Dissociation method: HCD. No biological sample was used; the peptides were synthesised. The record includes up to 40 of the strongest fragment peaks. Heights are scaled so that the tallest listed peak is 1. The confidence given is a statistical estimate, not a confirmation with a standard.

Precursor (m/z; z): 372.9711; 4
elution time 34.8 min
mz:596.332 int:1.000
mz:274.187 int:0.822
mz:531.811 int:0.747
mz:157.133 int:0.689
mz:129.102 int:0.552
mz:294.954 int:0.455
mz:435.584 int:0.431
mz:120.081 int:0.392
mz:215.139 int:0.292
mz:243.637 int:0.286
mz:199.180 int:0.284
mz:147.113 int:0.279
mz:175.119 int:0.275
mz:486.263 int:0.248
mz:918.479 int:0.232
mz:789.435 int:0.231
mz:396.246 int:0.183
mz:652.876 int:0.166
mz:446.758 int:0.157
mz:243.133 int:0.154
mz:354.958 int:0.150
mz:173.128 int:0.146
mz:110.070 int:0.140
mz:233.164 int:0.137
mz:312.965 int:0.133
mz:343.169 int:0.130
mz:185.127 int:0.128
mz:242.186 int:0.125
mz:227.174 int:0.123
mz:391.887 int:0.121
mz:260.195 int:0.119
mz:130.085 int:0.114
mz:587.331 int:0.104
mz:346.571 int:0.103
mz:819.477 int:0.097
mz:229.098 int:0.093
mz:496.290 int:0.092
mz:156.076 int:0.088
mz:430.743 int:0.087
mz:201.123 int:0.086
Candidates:
1. ALLEAIRVHPDVR | 0.99
PTMs: none
Molecular formula: C66H113N21O18
Monoisotopic mass: 1487.8572 Da
Error: -1.3 ppm
Share of listed intensity explained: 60%
Bond coverage: 7 of 12
Order taken from the database: A1-L2, I6-H9, P10-D11
Peak assignments: 110.070 -> H immonium | 157.133 -> a(2) | 175.119 -> y(1) | 185.127 -> b(2) | 199.180 -> internal LL-CO | 215.139 -> internal LE-CO | 227.174 -> internal LL | 243.133 -> internal LE | 243.637 -> y(4)²⁺ | 274.187 -> y(2) | 430.743 -> y(7)-H2O²⁺ | 435.584 -> y(11)³⁺ | 486.263 -> y(4) | 496.290 -> y(8)²⁺ | 531.811 -> y(9)²⁺ | 587.331 -> y(10)-H2O²⁺ | 596.332 -> y(10)²⁺ | 652.876 -> y(11)²⁺